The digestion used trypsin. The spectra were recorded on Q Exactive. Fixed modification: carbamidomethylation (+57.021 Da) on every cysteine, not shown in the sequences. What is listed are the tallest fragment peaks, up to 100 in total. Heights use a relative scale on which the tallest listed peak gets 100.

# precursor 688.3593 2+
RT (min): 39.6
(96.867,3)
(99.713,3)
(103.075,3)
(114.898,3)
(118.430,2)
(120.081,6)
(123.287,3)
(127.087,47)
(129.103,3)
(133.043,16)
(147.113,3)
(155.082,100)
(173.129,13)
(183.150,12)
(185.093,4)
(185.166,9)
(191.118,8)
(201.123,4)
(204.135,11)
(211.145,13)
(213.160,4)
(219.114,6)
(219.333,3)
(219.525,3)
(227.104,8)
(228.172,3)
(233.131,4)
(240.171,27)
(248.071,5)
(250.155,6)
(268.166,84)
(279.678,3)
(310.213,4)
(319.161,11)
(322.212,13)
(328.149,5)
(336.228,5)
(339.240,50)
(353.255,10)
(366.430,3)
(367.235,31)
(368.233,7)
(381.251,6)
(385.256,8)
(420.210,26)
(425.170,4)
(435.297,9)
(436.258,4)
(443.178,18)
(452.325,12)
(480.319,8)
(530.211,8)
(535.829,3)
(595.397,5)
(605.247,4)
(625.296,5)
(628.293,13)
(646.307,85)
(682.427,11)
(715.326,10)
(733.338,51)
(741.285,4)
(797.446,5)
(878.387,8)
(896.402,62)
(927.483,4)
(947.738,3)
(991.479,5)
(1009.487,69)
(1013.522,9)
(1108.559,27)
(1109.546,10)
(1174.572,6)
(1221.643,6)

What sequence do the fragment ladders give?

At charge 2+, a precursor m/z of 688.3593 gives a neutral mass of 1374.704 Da.

y series, read from the C-terminus, beginning at water plus a proton (19.018):
y1 147.113: +128.095 = K
y2 204.135: +57.022 = G
y3 319.161: +115.026 = D
y4 420.210: +101.049 = T
y6 646.307: +226.097 = tentatively E + P, order unknown
y7 733.338: +87.031 = S
y8 896.402: +163.064 = Y
y9 1009.487: +113.085 = L/I
y10 1108.559: +99.072 = V
y11 1221.643: +113.084 = L/I
Step from the last y ion to MH+: 154.07 = tentatively G + P, order unknown

Reading the b ions from the N-terminus, with a proton (1.007) as the start:
b2 155.082: +154.075 = tentatively G + P, order unknown
b3 268.166: +113.084 = L/I
b4 367.235: +99.069 = V
b5 480.319: +113.084 = L/I

Combined: [154.075]LVLYS[226.097]TDGK. These steps give only the mass of each gap. I and L are not distinguished.

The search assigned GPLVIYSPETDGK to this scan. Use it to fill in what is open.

GP accounts for the 154.075 gap (calc. 154.074).
PE accounts for the 226.097 gap (calc. 226.095).
Calculated mass 1374.703 Da; observed 1374.704 Da.

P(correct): 99%
Peak assignments:
127.087	a2
129.103	y1-H2O
147.113	y1
155.082	b2
183.150	internal PL-CO
185.093	internal SP
185.166	internal LV-CO
204.135	y2
211.145	internal PL
213.160	internal LV
227.104	internal PE
240.171	a3
250.155	b3-H2O
268.166	b3
310.213	internal PLV
319.161	y3
328.149	internal PET
339.240	a4
367.235	b4
420.210	y4
443.178	internal PETD
452.325	a5
480.319	b5
628.293	y6-H2O
646.307	y6
715.326	y7-H2O
733.338	y7
878.387	y8-H2O
896.402	y8
991.479	y9-H2O
1009.487	y9
1108.559	y10
1221.643	y11